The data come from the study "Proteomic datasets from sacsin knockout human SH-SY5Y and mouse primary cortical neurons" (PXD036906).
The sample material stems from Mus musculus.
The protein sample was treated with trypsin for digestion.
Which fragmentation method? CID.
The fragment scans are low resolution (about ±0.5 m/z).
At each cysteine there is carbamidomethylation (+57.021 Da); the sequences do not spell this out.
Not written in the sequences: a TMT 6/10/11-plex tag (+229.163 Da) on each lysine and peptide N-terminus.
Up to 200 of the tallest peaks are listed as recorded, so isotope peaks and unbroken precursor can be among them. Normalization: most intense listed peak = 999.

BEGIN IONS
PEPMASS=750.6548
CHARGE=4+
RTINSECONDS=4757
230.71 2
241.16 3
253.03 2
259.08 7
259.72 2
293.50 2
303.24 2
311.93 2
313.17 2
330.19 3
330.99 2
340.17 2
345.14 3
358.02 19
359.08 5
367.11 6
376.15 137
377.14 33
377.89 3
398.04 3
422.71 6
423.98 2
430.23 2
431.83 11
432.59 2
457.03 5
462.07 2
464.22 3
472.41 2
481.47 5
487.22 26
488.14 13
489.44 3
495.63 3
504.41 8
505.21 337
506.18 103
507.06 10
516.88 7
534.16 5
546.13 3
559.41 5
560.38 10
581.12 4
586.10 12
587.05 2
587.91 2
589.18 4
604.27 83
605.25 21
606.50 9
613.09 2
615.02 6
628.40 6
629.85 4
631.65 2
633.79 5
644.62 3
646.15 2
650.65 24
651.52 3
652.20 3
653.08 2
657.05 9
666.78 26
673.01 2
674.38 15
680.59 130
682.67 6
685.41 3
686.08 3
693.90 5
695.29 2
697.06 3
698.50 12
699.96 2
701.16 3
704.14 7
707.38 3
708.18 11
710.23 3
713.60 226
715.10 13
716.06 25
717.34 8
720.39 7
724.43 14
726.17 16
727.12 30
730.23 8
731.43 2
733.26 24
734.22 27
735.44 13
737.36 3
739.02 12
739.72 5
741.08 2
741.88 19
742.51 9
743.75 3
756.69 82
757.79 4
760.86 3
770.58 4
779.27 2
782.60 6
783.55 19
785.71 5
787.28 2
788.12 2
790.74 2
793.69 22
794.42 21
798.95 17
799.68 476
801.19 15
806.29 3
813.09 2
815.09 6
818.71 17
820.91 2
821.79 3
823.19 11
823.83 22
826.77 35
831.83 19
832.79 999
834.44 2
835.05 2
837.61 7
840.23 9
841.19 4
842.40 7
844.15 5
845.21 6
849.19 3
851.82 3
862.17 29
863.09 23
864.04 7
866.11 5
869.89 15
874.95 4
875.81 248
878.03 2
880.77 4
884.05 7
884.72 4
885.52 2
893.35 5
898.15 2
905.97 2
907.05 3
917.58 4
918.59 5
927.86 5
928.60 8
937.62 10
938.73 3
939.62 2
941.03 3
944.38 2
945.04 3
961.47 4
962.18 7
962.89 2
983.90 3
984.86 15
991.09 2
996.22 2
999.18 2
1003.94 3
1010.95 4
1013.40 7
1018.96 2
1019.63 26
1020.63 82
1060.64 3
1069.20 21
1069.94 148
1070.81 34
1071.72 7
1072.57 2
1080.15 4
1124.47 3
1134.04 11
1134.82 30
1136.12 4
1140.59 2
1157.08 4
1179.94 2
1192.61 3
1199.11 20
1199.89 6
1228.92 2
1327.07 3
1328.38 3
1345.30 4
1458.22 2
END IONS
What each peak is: [(376.15, "y1 +K"), (505.21, "y2 +E"), (604.27, "y3 +V"), (733.26, "y4 +E"), (1019.63, "b7"), (1069.94, "b18++"), (487.22, "y2-H2O"), (377.14, "y1 isotope"), (506.18, "y2 isotope"), (605.25, "y3 isotope")]
Call: SYSPELIVHPVLDSSNAVEEVEK (confidence 0.90)
Modified residues: only the fixed ones | Chemical formula: C128[13C]8H217N29[15N]2O44 | Error: -0.1 ppm | Backbone bonds with an ion: 6 of 22 | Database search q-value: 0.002 | Order taken from the database: S1-I7, V8-V18